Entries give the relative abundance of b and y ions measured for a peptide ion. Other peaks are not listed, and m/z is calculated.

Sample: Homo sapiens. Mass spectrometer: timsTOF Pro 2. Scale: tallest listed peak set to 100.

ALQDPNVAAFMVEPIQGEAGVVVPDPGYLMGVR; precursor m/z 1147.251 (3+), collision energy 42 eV
```
moz 313.187; h 30; ann b(3)
moz 331.209; h 8; ann y(3)
moz 428.214; h 25; ann b(4)
moz 446.739; h 15; ann y(8)²⁺
moz 462.249; h 25; ann y(4)
moz 525.267; h 32; ann b(5)
moz 552.779; h 71; ann y(10)²⁺
moz 602.313; h 32; ann y(11)²⁺
moz 639.310; h 23; ann b(6)
moz 651.847; h 34; ann y(12)²⁺
moz 701.382; h 26; ann y(13)²⁺
moz 729.892; h 28; ann y(14)²⁺
moz 738.378; h 60; ann b(7)
moz 738.397; h 8; ann y(6)
moz 765.411; h 8; ann y(15)²⁺
moz 809.415; h 26; ann b(8)
moz 858.443; h 30; ann y(17)²⁺
moz 880.452; h 18; ann b(9)
moz 892.471; h 8; ann y(8)
moz 922.472; h 52; ann y(18)²⁺
moz 1027.521; h 28; ann b(10)
moz 1027.541; h 35; ann y(20)²⁺
moz 1092.062; h 38; ann y(21)²⁺
moz 1104.551; h 100; ann y(10)
moz 1141.596; h 37; ann y(22)²⁺
moz 1158.561; h 18; ann b(11)
moz 1203.619; h 50; ann y(11)
moz 1207.116; h 36; ann y(23)²⁺
moz 1257.630; h 32; ann b(12)
moz 1280.651; h 16; ann y(24)²⁺
moz 1302.688; h 27; ann y(12)
moz 1316.169; h 15; ann y(25)²⁺
moz 1351.688; h 36; ann y(26)²⁺
moz 1386.672; h 18; ann b(13)
moz 1401.756; h 7; ann y(13)
moz 1458.777; h 7; ann y(14)
moz 1529.814; h 17; ann y(15)
moz 1596.809; h 15; ann b(15)
moz 1684.854; h 28; ann y(32)²⁺
```

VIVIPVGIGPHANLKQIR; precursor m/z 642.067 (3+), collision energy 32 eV
```
moz 213.160; h 33; ann b(2)
moz 312.228; h 31; ann b(3)
moz 416.262; h 24; ann y(3)
moz 490.293; h 10; ann y(8)²⁺
moz 538.820; h 50; ann y(9)²⁺
moz 544.357; h 23; ann y(4)
moz 567.331; h 38; ann y(10)²⁺
moz 623.873; h 56; ann y(11)²⁺
moz 652.383; h 50; ann y(12)²⁺
moz 657.441; h 11; ann y(5)
moz 678.455; h 12; ann b(7)
moz 701.917; h 61; ann y(13)²⁺
moz 750.444; h 100; ann y(14)²⁺
moz 771.484; h 23; ann y(6)
moz 806.986; h 20; ann y(15)²⁺
moz 856.520; h 30; ann y(16)²⁺
moz 979.580; h 10; ann y(8)
moz 1076.632; h 44; ann y(9)
moz 1133.654; h 22; ann y(10)
moz 1303.759; h 10; ann y(12)
```

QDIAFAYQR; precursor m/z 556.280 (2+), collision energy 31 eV
```
moz 244.093; h 24; ann b(2)
moz 303.178; h 12; ann y(2)
moz 357.177; h 14; ann b(3)
moz 428.214; h 7; ann b(4)
moz 466.241; h 31; ann y(3)
moz 537.278; h 100; ann y(4)
moz 684.346; h 79; ann y(5)
moz 755.383; h 71; ann y(6)
moz 868.468; h 18; ann y(7)
moz 983.495; h 9; ann y(8)
```

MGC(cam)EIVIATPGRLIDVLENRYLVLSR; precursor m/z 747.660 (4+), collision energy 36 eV
```
moz 349.100; h 74; ann b(3)
moz 478.142; h 100; ann b(4)
moz 510.801; h 82; ann y(8)²⁺
moz 591.227; h 50; ann b(5)
moz 681.399; h 64; ann y(11)²⁺
moz 690.295; h 10; ann b(6)
moz 738.912; h 21; ann y(12)²⁺
moz 750.451; h 40; ann y(6)
moz 851.996; h 14; ann y(14)²⁺
moz 863.455; h 28; ann b(16)²⁺
moz 874.416; h 21; ann b(8)
moz 1129.538; h 10; ann b(11)
moz 1149.637; h 12; ann y(9)
```

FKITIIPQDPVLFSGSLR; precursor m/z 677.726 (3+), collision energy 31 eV
```
moz 276.171; h 40; ann b(2)
moz 389.255; h 44; ann b(3)
moz 390.224; h 42; ann y(7)²⁺
moz 432.257; h 34; ann y(4)
moz 471.295; h 55; ann b(8)²⁺
moz 488.285; h 44; ann y(9)²⁺
moz 490.302; h 9; ann b(4)
moz 519.289; h 25; ann y(5)
moz 528.808; h 22; ann b(9)²⁺
moz 545.798; h 25; ann y(10)²⁺
moz 577.334; h 33; ann b(10)²⁺
moz 603.386; h 25; ann b(5)
moz 658.354; h 49; ann y(12)²⁺
moz 666.357; h 46; ann y(6)
moz 716.471; h 38; ann b(6)
moz 779.441; h 100; ann y(7)
moz 878.504; h 25; ann y(16)²⁺
moz 878.509; h 41; ann y(8)
moz 975.562; h 44; ann y(9)
moz 1056.609; h 29; ann b(9)
moz 1090.589; h 42; ann y(10)
moz 1252.730; h 32; ann b(11)
moz 1365.814; h 10; ann b(12)
```